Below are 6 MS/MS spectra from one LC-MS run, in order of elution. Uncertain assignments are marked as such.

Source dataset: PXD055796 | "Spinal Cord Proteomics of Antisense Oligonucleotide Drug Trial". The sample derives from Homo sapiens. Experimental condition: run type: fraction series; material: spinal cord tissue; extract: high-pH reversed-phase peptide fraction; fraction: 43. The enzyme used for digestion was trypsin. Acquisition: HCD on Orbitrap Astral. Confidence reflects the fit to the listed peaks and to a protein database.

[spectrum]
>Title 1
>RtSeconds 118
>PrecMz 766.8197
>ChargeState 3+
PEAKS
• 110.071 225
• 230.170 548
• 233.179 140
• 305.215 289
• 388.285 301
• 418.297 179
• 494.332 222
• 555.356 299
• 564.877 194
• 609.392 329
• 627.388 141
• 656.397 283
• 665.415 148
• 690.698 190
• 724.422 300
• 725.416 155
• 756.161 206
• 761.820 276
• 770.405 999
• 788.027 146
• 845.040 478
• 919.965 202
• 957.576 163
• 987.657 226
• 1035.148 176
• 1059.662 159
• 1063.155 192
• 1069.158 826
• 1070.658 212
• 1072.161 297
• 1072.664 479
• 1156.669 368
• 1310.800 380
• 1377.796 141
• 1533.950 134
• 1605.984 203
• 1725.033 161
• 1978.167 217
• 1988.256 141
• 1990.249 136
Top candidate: [TMTpro]-LHK[TMTpro]PGK[TMTpro]DASK[TMTpro] selected as M+1
Posterior probability: 0.99
Ion assignments: 609.39: y3, 724.42: y4, 1310.80: y7, 627.39: y9³⁺, 418.30: b1, 555.36: b2, 987.66: b3, 494.33: b3²⁺, 845.04: b7²⁺, 110.07: immonium H, 305.22: intact tag

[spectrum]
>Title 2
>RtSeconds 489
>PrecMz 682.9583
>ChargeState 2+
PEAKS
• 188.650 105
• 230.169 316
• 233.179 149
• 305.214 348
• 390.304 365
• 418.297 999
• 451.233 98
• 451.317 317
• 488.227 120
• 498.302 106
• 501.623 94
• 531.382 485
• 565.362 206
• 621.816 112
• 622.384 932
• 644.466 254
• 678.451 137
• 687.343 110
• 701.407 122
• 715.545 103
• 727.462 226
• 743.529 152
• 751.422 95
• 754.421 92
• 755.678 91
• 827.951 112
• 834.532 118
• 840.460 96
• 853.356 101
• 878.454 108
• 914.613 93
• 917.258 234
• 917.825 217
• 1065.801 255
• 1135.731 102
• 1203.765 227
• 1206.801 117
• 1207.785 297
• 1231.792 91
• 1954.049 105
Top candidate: [TMTpro]-LILVGNK[TMTpro]
Posterior probability: 0.40
Other candidates: [TMTpro]-IILVGNK[TMTpro] [0.40]; [TMTpro]-LLLVGNK[TMTpro] [0.15]
Ion assignments for the leading candidate: 451.32: y1, 565.36: y2, 622.38: y3, 834.53: y5, 418.30: b1, 531.38: b2, 644.47: b3, 743.53: b4, 390.30: a1, 305.21: intact tag

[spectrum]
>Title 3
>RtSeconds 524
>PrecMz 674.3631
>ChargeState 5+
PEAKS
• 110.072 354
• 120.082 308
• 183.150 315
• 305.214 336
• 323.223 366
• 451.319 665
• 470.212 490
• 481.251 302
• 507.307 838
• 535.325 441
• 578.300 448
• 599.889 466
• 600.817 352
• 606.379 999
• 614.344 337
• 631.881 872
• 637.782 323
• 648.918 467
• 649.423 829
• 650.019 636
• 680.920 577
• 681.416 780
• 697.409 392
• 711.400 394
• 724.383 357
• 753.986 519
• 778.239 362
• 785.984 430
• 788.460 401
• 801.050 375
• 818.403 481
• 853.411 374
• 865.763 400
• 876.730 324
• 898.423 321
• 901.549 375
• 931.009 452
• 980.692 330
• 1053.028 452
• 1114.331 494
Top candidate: [TMTpro]-TTVPC[Carbamidomethyl]VTHAGFC[Carbamidomethyl]C[Carbamidomethyl]PLVVTM[Oxidation]RPIPK[TMTpro] selected as M+2
Posterior probability: 0.60
Other candidates: [TMTpro]-TTVPC[Carbamidomethyl]VTHAGFC[Carbamidomethyl]C[Carbamidomethyl]PLVVTMRP[Oxidation]IPK[TMTpro] selected as M+2 [0.10]; [TMTpro]-TTVPC[Carbamidomethyl]VTHAGFC[Carbamidomethyl]C[Carbamidomethyl]PLVVTMRPIP[Oxidation]K[TMTpro] selected as M+2 [0.10]
Ion assignments for the leading candidate: 451.32: y1, 680.92: y9²⁺, 785.98: y11²⁺, 507.31: b2, 606.38: b3, 600.82: b8²⁺, 818.40: b12²⁺, 898.42: b13²⁺, 1053.03: b16²⁺, 648.92: y9-CH4SO²⁺, 753.99: y11-CH4SO²⁺, 110.07: immonium H, 120.08: immonium F, 305.21: intact tag, 649.42: y9-CH4SO²⁺ 13C, 681.42: y9²⁺ 13C

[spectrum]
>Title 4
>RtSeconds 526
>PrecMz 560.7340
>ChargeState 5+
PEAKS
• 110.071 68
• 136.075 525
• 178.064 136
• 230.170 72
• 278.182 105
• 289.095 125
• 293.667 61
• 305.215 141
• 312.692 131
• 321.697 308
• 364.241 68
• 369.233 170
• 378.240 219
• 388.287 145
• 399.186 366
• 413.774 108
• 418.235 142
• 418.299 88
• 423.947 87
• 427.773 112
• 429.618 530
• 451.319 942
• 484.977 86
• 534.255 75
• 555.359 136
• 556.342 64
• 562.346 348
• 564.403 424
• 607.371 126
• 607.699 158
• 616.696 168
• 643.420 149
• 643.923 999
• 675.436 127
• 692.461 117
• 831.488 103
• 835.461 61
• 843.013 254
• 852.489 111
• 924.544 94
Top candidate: [TMTpro]-LHSLVK[TMTpro]PSVDYVC[Carbamidomethyl]QLK[TMTpro] selected as M+1
Posterior probability: 0.99
Ion assignments: 451.32: y1, 564.40: y2, 692.46: y3, 852.49: y4, 418.30: b1, 555.36: b2, 278.18: b2²⁺, 321.70: b3²⁺, 378.24: b4²⁺, 427.77: b5²⁺, 643.92: b6²⁺, 429.62: b6³⁺, 843.01: b10²⁺, 562.35: b10³⁺, 924.54: b11²⁺, 616.70: b11³⁺, 675.44: y3-NH3, 835.46: y4-NH3, 418.24: y4-NH3²⁺, 312.69: b3-H2O²⁺, 369.23: b4-H2O²⁺, 289.10: int(C[Carbamidomethyl]Q), 399.19: int(PSVD), 110.07: immonium H, 136.08: immonium Y, 305.22: intact tag

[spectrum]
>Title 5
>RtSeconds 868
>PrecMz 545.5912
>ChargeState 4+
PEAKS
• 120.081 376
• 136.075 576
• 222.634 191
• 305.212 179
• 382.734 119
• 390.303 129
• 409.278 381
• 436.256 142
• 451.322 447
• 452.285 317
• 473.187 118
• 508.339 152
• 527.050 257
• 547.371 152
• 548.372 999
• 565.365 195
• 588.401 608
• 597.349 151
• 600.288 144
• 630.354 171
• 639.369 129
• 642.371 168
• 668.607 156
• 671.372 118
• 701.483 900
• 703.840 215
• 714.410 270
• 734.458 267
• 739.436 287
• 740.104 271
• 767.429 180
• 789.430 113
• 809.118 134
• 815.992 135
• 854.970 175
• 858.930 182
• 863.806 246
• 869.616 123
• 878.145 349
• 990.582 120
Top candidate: [TMTpro]-ILGIPVIVTEQYPK[TMTpro] selected as M+1
Posterior probability: 0.55
Ion assignments: 451.32: y1, 548.37: y2, 739.44: y10²⁺, 588.40: b3, 701.48: b4, 390.30: a1, 409.28: int(PVIV), 639.37: int(PVIVTE), 136.08: immonium Y, 305.21: intact tag

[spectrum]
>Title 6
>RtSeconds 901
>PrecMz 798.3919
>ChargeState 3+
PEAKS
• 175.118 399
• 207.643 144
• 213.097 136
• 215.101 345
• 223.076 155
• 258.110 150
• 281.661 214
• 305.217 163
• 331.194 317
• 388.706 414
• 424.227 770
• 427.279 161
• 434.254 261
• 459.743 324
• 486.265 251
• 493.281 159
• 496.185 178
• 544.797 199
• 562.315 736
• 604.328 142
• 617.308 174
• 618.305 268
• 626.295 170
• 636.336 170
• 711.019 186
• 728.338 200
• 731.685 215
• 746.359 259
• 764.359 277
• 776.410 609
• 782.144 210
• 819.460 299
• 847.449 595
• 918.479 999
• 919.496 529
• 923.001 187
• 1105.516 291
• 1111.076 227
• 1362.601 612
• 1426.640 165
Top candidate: [TMTpro]-EQVDAALGAEEMVEMLT[Dehydrated]DR
Posterior probability: 0.55
Other candidates: [TMTpro]-EQVDAALGAEEMVEMLTD[Dehydrated]R [0.35]
Ion assignments for the leading candidate: 175.12: y1, 486.27: y4, 617.31: y5, 746.36: y6, 1105.52: y9, 1362.60: y12, 434.25: b1, 562.32: b2, 776.41: b4, 847.45: b5, 918.48: b6, 728.34: y6-H2O, 215.10: int(VD), 258.11: int(DAA)